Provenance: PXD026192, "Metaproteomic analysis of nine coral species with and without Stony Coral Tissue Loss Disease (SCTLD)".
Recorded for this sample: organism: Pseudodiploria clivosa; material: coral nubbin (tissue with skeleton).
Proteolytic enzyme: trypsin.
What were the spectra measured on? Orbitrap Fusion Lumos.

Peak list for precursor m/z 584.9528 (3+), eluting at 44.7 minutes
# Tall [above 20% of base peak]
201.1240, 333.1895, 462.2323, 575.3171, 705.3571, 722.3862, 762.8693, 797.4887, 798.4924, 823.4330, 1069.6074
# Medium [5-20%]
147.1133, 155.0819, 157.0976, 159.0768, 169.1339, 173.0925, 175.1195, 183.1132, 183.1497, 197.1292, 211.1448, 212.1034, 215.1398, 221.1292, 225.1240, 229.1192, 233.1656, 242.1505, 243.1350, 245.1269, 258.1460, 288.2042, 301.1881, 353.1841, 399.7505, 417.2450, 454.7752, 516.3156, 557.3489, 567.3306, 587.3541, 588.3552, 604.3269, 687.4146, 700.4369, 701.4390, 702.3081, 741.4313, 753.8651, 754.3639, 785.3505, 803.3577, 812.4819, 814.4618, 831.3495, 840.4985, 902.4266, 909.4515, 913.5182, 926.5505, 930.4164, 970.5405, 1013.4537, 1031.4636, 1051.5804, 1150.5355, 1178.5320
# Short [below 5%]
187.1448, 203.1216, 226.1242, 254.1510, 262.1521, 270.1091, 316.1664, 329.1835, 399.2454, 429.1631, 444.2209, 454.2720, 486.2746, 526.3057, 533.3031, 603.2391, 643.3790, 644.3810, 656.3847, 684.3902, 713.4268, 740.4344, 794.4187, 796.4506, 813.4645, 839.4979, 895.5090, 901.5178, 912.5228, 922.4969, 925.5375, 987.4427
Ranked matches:
#1 DLDSDREVTFLEASR, 99%
Elemental formula: C73H117N21O29
Error: +2.3 ppm
Cleavages seen: 12 of 14
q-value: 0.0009
Precursor neutral mass: 1751.837 Da
Stretches of unproven order: D1-L2, S4-D5
Annotation: 159.08 (internal-AS); 175.12 (y1); 201.12 (a2); 215.14 (internal-LE-CO); 225.12 (internal-LE-H2O); 229.12 (b2); 243.14 (internal-LE); 245.13 (y2-NH3); 262.15 (y2); 316.17 (y3-NH3); 333.19 (y3); 353.18 (y6-NH3 2+); 444.22 (y4-H2O); 462.23 (y4); 575.32 (y5); 604.33 (y10 2+); 702.31 (b6); 705.36 (y12 2+); 722.39 (y6); 753.87 (y13-H2O 2+); 754.36 (y13-NH3 2+); 762.87 (y13 2+); 803.36 (a7); 823.43 (y7); 831.35 (b7); 902.43 (a8); 922.50 (y8); 930.42 (b8); 1013.45 (b9-H2O); 1031.46 (b9); 1150.54 (a10); 1178.53 (b10)